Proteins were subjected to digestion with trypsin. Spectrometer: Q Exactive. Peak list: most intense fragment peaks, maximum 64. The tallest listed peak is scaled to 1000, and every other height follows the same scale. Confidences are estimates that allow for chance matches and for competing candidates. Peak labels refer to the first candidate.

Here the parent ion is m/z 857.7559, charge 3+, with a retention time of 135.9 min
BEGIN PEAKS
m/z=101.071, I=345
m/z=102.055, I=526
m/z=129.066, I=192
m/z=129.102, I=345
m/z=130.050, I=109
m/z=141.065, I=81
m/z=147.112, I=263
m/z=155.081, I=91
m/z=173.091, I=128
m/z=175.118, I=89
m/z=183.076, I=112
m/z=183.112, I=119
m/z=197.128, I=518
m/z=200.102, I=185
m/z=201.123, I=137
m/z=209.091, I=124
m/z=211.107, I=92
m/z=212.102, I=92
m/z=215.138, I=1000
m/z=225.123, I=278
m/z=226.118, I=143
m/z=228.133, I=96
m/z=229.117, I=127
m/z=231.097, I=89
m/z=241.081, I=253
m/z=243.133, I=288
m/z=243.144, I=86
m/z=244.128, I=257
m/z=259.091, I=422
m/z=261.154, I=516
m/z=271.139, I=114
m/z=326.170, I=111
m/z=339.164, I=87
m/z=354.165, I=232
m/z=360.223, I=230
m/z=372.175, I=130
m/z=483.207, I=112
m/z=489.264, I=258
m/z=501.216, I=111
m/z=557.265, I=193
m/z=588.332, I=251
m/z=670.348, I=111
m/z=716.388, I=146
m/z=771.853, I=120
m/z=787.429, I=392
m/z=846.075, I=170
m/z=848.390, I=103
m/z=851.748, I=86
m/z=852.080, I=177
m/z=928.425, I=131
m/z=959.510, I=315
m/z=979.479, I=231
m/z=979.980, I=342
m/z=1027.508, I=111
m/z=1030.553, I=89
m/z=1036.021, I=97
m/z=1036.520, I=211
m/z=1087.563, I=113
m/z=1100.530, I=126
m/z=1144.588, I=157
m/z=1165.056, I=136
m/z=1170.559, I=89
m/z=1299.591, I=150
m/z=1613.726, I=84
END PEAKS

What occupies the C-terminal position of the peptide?
Lysine (K).

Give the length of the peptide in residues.
24 residues in total.

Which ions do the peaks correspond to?
- 147.112: y1 +K
- 261.154: y2 +N
- 360.223: y3 +V
- 489.264: y4 +E
- 588.332: y5 +V
- 716.388: y6 +Q
- 787.429: y7 +A
- 959.510: y9 +TA
- 1030.553: y10 +A
- 1087.563: y11 +G
- 1144.588: y12 +G
- 979.479: y19^2
- 1036.021: y20^2 +L
- 1100.530: y21^2 +E
- 1165.056: y22^2 +E
- 243.133: b2 +EL
- 372.175: b3 +E
- 501.216: b4 +E
- 1170.559: b10
- 1299.591: b11 +E
- 928.425: b18^2
- 129.102: y1-18
- 243.144: y2-18
- 244.128: y2-17
- 1027.508: y20-17^2
- 225.123: b2-18
- 354.165: b3-18
- 483.207: b4-18
- 848.390: b16-18^2
- 102.055: a1
- 215.138: a2
- 851.748: parent-18^3
- 852.080: parent-17^3
- 129.066: internal GA
- 155.081: internal AT-18
- 173.091: internal AT
- 200.102: internal AQ
- 201.123: internal LD-28
- 228.133: internal QV
- 229.117: internal LD
- 231.097: internal EE-28
- 241.081: internal EE-18
- 259.091: internal EE
- 271.139: internal AAQ
- 101.071: imm Q
- 979.980: y19^2 iso1
- 1036.520: y20^2 iso1

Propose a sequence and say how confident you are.
ELEELGDRLDEQGGATAAQVEVNK
Chance of being right: 99%
Runners-up: none found

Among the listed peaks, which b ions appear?
b2, b3, b4, b10, b11 and b18.

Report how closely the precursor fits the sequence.
The calculated m/z is 857.7559, so the error is -0.1 ppm.